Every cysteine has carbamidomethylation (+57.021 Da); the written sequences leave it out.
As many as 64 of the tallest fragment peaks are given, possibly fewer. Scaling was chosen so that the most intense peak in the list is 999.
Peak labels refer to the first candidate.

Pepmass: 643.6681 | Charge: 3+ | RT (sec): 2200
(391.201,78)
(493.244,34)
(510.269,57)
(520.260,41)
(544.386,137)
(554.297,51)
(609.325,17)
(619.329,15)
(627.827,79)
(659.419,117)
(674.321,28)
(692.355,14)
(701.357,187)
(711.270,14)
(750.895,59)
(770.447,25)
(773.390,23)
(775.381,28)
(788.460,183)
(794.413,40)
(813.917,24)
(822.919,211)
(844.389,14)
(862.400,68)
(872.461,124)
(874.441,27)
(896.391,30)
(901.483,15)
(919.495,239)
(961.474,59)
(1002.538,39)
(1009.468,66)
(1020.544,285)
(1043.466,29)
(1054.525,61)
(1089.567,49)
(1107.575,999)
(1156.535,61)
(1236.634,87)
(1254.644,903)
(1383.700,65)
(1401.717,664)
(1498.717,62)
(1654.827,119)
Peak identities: 391.201 [GSVF internal], 510.269 [b6-H2O], 544.386 [y5], 554.297 [y10(2+)], 627.827 [y11(2+)], 659.419 [y6], 692.355 [y12-H2O(2+)], 701.357 [y12(2+)], 750.895 [y13(2+)], 770.447 [y7-H2O], 788.460 [y7], 794.413 [y14(2+)], 813.917 [y15-H2O(2+)], 822.919 [y15(2+)], 872.461 [y16(2+)], 901.483 [y8-H2O], 919.495 [y8], 1002.538 [y9-H2O], 1020.544 [y9], 1089.567 [y10-H2O], 1107.575 [y10], 1236.634 [y11-H2O], 1254.644 [y11], 1383.700 [y12-H2O], 1401.717 [y12]
Top candidate: NAVGSVFFSTMEDGKIVK
Estimated probability: 0.99
Close rivals: none found
Modified residues: none; Chemical formula: C86H137N21O27S; Calculated mass: 1927.9713 Da; Mass error: +5.8 ppm; Intensity explained: 86%; Bonds covered: 12 of 17; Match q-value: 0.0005; From protein: Phytyl ester synthase 1, chloroplastic (PES1, Q9ZVN2); Protein positions: 419-436; Order not shown by the fragments: N1-A2, G14-K18

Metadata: The origin of the sample is Arabidopsis thaliana. Conditions of this sample: strain: Col-0; time: 2.5 weeks growth; medium: soil, 16 hour photoperiod. The protease used was trypsin. Spectra from Q Exactive.